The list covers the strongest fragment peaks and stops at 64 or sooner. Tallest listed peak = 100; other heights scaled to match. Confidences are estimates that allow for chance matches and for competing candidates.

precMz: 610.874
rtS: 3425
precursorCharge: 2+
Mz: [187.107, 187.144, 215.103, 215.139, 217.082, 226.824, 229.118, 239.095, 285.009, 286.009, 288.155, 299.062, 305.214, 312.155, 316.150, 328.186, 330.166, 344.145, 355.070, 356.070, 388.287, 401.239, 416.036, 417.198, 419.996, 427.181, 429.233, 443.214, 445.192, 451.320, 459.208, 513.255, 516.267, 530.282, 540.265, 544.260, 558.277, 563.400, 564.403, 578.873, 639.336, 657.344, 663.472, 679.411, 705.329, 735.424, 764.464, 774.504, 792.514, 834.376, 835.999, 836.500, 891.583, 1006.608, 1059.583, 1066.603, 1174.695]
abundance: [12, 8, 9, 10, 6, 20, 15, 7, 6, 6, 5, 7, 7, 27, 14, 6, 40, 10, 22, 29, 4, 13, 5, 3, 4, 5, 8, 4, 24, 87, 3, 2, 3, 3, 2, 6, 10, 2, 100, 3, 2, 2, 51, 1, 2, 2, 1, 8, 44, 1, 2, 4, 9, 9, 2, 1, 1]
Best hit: ITDVEVLK[+304.2071] 99%
Formula: C49[13C]7H98N10[15N]2O17
Calculated mass: 1219.7348 Da
Matched intensity: 77%
Backbone bonds with an ion: 6 of 7
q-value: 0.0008
Peak identities:
564.40  y2
451.32  y1
663.47  y3
792.51  y4
330.17  b3
312.16  b3-H2O
445.19  TDVE internal
229.12  VE internal
316.15  TDV internal
401.24  a4
187.11  DV-CO internal
344.15  DVE internal
215.14  b2
558.28  b5
215.10  DV internal
1006.61  y6
891.58  y5
774.50  y4-H2O
429.23  b4
187.14  a2
305.21  intact tag
328.19  VEV internal
217.08  TD internal
443.21  DVEV internal
530.28  a5
540.27  b5-H2O
657.34  b6
639.34  b6-H2O

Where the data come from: Cleaved with trypsin. MS used: Orbitrap Fusion Lumos.